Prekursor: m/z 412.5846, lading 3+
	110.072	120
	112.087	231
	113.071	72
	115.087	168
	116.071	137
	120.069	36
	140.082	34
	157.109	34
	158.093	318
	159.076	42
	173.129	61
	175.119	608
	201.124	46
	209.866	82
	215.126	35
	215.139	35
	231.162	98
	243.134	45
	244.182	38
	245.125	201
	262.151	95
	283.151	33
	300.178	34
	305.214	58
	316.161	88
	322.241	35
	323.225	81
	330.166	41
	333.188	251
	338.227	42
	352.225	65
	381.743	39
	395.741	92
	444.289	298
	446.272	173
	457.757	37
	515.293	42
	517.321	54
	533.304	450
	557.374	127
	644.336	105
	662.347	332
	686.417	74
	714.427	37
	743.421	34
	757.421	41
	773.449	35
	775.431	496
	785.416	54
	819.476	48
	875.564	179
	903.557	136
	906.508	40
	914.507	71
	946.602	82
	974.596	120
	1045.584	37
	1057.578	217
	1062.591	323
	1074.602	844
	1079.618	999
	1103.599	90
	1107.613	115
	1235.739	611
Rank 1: [+304.2071]-RLESLASR
ID confidence: near certain, 99%
Mods: a TMTpro tag on the N-terminus; Molecular formula: C46[13C]7H95N15[15N]2O16; Monoisotopic mass: 1234.7318 Da; Error: +0.1 ppm; Share of listed intensity explained: 56%; Cleavages seen: 7 of 7; Protein: Unconventional myosin-XVIIIa (MYO18A, Q92614); Protein's organism: Homo sapiens
Explained peaks:
| m/z | ion |
|---|---|
| 112.087 | Imm-R-NH3 |
| 157.109 | y(1)-H2O |
| 158.093 | y(1)-NH3 |
| 159.076 | int AS |
| 173.129 | int SL-CO |
| 175.119 | y(1) |
| 201.124 | int SL |
| 215.126 | y(4)-NH3^2 |
| 215.139 | int LE-CO |
| 231.162 | b(1)^2 |
| 243.134 | int LE |
| 245.125 | y(2)-NH3 |
| 262.151 | y(2) |
| 305.214 | whole tag |
| 316.161 | y(3)-NH3 |
| 330.166 | int LES |
| 333.188 | y(3) |
| 352.225 | b(3)^2 |
| 395.741 | b(4)^2 |
| 446.272 | y(4) |
| 515.293 | y(5)-H2O |
| 533.304 | y(5) |
| 557.374 | b(2)-NH3 |
| 644.336 | y(6)-H2O |
| 662.347 | y(6) |
| 686.417 | b(3)-NH3 |
| 757.421 | y(7)-H2O |
| 773.449 | b(4)-NH3 |
| 775.431 | y(7) |
| 875.564 | a(5) |
| 903.557 | b(5) |
| 946.602 | a(6) |
| 974.596 | b(6) |
| 1235.739 | precursor |

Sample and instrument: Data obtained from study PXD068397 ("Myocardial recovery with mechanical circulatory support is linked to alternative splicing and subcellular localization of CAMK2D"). Sample: Homo sapiens. Digestion of the proteins employed trypsin. Note that the instrument was Q Exactive HF-X. Fragment m/z values are singly charged equivalents where a charge could be assigned, and as recorded otherwise.